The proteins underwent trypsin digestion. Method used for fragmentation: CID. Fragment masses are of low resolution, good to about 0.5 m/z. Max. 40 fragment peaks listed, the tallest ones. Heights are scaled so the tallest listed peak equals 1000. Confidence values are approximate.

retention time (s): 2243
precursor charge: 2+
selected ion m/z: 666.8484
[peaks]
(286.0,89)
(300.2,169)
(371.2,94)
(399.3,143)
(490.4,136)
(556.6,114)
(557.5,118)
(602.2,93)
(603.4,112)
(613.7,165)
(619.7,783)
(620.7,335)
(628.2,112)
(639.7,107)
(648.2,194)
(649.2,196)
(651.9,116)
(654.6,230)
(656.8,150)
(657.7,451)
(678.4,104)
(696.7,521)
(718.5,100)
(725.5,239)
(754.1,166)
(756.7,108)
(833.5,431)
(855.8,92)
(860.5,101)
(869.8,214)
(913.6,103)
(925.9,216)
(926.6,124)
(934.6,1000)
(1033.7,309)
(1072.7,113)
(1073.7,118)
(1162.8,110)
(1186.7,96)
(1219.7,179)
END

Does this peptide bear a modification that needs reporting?
No, none to report.

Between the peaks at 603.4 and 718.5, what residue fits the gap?
The gap is 115.1, which matches aspartate (D), residue mass 115.0.

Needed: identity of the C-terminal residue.
Lysine, written K.

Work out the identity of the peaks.
y4 (490.4) | y5 +L (603.4) | y6 +D (718.5) | y7 +D (833.5) | y8 +T (934.6) | y9 +V (1033.7) | y10 +E (1162.8) | y11 +G (1219.7) | b3 +IGE (300.2) | b4 +V (399.3) | b10 (1073.7) | b11 +I (1186.7) | b9-18 (926.6) | precursor-18^2 (657.7)

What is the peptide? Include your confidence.
IGEVTDDLTEIK (prob. 99%)

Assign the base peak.
That peak, m/z 934.6, is y8: the last 8 residues (TDDLTEIK), charge 1+.

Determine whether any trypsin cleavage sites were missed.
None present.